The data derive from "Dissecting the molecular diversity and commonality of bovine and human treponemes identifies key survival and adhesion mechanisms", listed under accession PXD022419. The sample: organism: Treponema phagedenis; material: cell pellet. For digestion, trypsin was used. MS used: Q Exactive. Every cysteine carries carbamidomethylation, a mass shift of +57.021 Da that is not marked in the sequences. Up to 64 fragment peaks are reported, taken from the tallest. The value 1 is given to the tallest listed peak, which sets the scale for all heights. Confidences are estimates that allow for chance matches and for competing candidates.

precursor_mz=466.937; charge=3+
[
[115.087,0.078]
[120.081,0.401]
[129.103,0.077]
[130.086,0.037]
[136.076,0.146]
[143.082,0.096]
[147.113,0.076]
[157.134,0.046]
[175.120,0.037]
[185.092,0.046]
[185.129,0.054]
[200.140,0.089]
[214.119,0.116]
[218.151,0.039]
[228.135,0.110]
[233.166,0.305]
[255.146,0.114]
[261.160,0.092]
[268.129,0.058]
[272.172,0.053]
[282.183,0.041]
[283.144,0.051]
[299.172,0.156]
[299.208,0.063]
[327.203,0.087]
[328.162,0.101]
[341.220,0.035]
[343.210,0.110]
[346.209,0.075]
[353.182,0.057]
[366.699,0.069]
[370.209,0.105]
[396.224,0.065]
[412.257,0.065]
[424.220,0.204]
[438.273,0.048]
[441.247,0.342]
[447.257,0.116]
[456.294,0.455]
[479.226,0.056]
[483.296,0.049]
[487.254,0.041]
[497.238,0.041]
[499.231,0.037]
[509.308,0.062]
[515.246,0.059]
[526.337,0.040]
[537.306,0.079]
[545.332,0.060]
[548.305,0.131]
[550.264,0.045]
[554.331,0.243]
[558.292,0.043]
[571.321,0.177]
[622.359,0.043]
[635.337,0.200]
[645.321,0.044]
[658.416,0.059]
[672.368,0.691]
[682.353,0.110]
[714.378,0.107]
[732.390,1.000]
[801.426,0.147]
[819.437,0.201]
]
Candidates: {"AAAINIIPSTTGAAK": "confident"}
Molecular formula: C61H107N17O20
Theoretical neutral mass: 1397.7878 Da
Share of listed intensity explained: 47%
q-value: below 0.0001
Order not shown by the fragments: G12-A13
Peak identities:
147.113,y1+
218.151,y2+
346.209,y4+
447.257,y5+
548.305,y6+
635.337,y7+
732.390,y8+
366.699,y8++
143.082,b2+
214.119,b3+
327.203,b4+
441.247,b5+
554.331,b6+
129.103,y1-H2O+
130.086,y1-NH3+
200.140,y2-H2O+
714.378,y8-H2O+
424.220,b5-NH3+
537.306,b6-NH3+
115.087,a2+
299.208,a4+
526.337,a6+
299.172,internal AIN
341.220,internal INI
370.209,internal AAIN
412.257,internal AINI
438.273,internal NIIP
515.246,internal PSTTGA
Another precursor seems to contribute: LFTDIAPR, 2+, precursor 466.76. Ions: y1+ 175.120, b2+ 261.160, y2+ 272.172, y3+ 343.210, y4+ 456.294, y5+ 571.321, y6+ 672.368, y7+ 819.437